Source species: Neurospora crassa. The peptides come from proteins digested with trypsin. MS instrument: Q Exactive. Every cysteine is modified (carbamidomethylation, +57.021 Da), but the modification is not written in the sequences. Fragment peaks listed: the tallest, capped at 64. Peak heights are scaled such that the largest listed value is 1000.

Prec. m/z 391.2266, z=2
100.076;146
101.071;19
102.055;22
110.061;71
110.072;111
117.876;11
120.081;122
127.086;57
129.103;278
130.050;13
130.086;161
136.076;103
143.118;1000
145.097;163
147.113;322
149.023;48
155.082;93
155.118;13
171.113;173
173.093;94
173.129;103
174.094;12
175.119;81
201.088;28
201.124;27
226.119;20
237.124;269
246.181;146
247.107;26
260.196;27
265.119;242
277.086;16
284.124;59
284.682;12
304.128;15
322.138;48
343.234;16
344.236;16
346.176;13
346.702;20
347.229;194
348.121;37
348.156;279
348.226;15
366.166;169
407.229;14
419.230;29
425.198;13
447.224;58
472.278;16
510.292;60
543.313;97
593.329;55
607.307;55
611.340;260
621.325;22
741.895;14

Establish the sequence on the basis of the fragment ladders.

Precursor record: m/z 391.2266 | charge 2+ | neutral mass 780.439 Da.

From the C-terminus, the y series, with water plus one proton (19.018) as its origin:
y1 147.113: +128.095 = K
y2 246.181: +99.068 = V
y3 347.229: +101.048 = T
y4 510.292: +163.063 = Y
y5 611.340: +101.048 = T
Last y -> MH+ (whole peptide): 170.11 = a gap that fits A + V, or G + L/I (order open)

From these steps alone: [170.11]TYTVK.

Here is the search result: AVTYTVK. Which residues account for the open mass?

170.11 = AV (calculated 170.106)
Calculated mass 780.438 Da; observed 780.439 Da.

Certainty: 99%
Peak annotations:
y1: 147.113
y2: 246.181
y3: 347.229
y4: 510.292
y5: 611.340
b2: 171.113
y1-H2O: 129.103
y1-NH3: 130.086
y5-H2O: 593.329
y6-H2O++: 346.702
a2: 143.118
internal VT-CO: 173.129
internal VT: 201.124
internal TY-CO: 237.124
internal TY-H2O: 247.107
internal TY: 265.119
internal TYT-H2O: 348.156
internal TYT: 366.166
immonium Y: 136.076